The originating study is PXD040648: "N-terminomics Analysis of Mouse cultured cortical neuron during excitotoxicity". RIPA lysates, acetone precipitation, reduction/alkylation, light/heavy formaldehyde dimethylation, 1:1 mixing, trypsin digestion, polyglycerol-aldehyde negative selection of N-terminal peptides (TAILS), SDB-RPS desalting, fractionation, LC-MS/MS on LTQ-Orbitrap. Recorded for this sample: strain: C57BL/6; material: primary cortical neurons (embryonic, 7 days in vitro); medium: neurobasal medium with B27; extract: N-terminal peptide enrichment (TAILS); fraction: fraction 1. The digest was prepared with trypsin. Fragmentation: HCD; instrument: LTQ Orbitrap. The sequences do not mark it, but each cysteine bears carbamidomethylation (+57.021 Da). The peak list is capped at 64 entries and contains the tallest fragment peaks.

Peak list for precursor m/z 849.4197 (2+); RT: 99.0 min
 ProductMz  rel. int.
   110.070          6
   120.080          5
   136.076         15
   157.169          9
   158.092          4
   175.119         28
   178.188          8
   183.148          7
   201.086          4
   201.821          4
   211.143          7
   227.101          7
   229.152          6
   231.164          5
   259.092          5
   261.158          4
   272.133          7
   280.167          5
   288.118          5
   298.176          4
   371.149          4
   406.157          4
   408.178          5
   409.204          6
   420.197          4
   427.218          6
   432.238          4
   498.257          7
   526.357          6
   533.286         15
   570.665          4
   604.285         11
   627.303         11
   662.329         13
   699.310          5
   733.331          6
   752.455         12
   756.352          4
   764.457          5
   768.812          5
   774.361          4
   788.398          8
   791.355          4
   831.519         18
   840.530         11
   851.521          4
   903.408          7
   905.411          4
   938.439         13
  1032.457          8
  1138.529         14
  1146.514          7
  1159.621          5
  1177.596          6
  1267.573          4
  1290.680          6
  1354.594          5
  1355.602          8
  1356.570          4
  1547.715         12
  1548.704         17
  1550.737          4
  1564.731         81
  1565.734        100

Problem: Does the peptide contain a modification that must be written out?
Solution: Yes, the peptide carries a deuterated dimethyl label on the N-terminus.

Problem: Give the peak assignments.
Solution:
mz,ion
175.119,y1+ +R
533.286,y4+ +IMN
662.329,y5+ +E
938.439,y7+ +FE
1138.529,y9+ +AE
1267.573,y10+ +E
1354.594,y11+ +S
1564.731,y13+ +PL
231.164,b2+ +[Dimethyl:2H(4)]-TP
158.092,y1-NH3+
272.133,y2-NH3+
1547.715,y13-NH3+
774.361,y13-NH3++
280.167,int. PLS-H2O
288.118,int. SEA
298.176,int. PLS
427.218,int. PLSE
498.257,int. PLSEA
120.080,imm F
1565.734,y13+ isotope

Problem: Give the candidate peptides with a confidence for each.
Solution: [Dimethyl:2H(4)]-TPLSEAEFEEIMNR, 0.90

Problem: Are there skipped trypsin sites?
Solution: None.

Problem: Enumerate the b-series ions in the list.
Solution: b2.

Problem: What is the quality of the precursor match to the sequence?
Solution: Referenced to the computed m/z of 849.4213, the error is -1.9 ppm.